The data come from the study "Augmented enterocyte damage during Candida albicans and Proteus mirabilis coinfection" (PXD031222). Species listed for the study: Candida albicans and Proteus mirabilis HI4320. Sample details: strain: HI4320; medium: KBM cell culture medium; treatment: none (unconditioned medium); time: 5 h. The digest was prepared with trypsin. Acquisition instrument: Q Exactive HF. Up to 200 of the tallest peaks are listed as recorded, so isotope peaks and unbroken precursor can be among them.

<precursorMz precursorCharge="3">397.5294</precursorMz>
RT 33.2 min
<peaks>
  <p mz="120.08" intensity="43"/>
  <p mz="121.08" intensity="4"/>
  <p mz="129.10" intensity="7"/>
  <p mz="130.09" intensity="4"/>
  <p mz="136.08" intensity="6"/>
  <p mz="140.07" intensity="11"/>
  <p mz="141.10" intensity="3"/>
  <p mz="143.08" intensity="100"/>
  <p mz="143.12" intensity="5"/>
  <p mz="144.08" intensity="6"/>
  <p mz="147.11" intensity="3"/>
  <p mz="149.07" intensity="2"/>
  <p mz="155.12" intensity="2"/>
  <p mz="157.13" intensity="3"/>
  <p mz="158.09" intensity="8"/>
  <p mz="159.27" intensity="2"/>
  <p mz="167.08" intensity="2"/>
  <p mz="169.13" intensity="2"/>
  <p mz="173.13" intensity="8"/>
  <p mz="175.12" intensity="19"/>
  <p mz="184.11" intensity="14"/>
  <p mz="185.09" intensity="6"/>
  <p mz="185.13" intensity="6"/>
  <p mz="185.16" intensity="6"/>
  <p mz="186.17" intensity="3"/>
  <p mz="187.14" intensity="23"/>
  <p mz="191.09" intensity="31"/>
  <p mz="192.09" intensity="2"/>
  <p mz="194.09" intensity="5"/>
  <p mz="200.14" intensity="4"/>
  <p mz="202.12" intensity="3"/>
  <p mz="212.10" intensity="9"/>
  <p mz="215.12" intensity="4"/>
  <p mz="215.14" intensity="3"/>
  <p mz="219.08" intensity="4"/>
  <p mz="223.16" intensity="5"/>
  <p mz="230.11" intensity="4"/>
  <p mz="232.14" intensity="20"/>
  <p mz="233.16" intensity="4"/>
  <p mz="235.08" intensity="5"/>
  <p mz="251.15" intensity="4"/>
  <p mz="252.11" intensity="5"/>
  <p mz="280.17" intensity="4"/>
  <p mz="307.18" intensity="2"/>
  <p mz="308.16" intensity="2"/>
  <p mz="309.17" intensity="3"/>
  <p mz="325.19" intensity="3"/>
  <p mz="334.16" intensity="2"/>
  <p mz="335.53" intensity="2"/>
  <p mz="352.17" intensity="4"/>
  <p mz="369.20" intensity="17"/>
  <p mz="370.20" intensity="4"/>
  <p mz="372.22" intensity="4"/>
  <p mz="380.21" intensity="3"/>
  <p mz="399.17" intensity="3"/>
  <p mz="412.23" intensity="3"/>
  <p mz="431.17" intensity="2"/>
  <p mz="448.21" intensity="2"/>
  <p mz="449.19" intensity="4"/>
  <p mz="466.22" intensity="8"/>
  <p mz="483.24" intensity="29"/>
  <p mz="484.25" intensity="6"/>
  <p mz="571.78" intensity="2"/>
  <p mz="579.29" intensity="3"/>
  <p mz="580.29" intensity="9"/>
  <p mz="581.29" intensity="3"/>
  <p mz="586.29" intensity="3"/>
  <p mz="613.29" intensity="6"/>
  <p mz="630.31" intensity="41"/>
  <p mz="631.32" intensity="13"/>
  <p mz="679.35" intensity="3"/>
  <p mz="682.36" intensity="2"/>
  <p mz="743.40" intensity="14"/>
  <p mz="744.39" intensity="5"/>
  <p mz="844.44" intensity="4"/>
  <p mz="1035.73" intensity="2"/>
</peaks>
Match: SMQTLFNHGR [confident]
Modifications: none
Mass error: +0.1 ppm
Precursor neutral mass: 1189.566 Da
Peak identities: 120.08 is Imm-F, 121.08 is Imm-F 13C, 158.09 is y1-NH3, 175.12 is y1, 187.14 is TL-CO internal, 191.09 is a2, 192.09 is a2 13C, 202.12 is QT-CO internal, 212.10 is QT-H2O internal, 215.12 is y2-NH3, 215.14 is TL internal, 219.08 is b2, 230.11 is QT internal, 232.14 is y2, 252.11 is NH internal, 352.17 is y3-NH3, 369.20 is y3, 370.20 is y3 13C, 466.22 is y4-NH3, 483.24 is y4, 484.25 is y4 13C, 613.29 is y5-NH3, 630.31 is y5, 631.32 is y5 13C, 743.40 is y6, 744.39 is y6 13C, 844.44 is y7